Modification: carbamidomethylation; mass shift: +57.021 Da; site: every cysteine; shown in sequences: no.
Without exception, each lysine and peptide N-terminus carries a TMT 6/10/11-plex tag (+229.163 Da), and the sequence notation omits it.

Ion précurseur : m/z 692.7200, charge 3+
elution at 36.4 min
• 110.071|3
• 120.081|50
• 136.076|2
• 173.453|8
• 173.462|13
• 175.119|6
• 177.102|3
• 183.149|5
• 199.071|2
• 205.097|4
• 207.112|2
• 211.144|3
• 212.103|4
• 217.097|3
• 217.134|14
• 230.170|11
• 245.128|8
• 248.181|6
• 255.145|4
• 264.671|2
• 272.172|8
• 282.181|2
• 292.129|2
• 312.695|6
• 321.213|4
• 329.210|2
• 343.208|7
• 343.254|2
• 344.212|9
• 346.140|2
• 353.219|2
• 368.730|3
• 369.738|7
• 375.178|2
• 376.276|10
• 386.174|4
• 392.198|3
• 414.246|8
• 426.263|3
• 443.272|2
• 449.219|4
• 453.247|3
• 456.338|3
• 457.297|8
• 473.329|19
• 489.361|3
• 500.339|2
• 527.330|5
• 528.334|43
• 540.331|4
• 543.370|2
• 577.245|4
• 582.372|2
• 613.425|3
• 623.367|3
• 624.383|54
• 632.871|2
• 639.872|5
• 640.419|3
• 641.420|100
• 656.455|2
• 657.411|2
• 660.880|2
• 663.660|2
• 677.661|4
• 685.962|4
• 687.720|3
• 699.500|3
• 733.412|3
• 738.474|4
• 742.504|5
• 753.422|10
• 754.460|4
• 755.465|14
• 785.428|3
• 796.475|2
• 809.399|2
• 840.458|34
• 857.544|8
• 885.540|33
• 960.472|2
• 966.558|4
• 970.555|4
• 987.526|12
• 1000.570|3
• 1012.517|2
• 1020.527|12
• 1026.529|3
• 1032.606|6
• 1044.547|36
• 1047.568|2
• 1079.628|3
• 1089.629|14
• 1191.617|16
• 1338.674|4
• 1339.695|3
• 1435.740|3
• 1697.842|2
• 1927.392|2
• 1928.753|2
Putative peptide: NLALPFFGFSEPLAAPR (99%)
Molecular formula: C97[13C]4H151N22[15N]O24; Calculated monoisotopic mass: 2075.1407 Da; Precursor mass error: -1.2 ppm; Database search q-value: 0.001; Source protein: Ubiquitin-like modifier-activating enzyme 1 (UBA1, P22314); Organism: Homo sapiens
Marked peaks:
175.119,y1
272.172,y2
343.208,y3
414.246,y4
527.330,y5
624.383,y6
312.695,y6^2
753.422,y7
840.458,y8
987.526,y9
1044.547,y10
1191.617,y11
1338.674,y12
1435.740,y13
344.212,b1
457.297,b2
528.334,b3
641.420,b4
738.474,b5
885.540,b6
1032.606,b7
1089.629,b8
255.145,y2-NH3
1026.529,y10-H2O
500.339,a3
613.425,a4
857.544,a6
177.102,int. FG-CO
183.149,int. LP-CO
205.097,int. FG
211.144,int. LP
217.134,int. PF-CO
245.128,int. PF
282.181,int. ALP
292.129,int. GFS
353.219,int. PLAA
392.198,int. PFF
449.219,int. PFFG
120.081,imm F
230.170,tag ion

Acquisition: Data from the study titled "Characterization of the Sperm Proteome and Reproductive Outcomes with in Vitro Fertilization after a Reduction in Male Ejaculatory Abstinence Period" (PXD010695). Sample organism: Homo sapiens. Proteolytic enzyme: trypsin. Mass spectrometer Orbitrap Fusion, fragmentation HCD.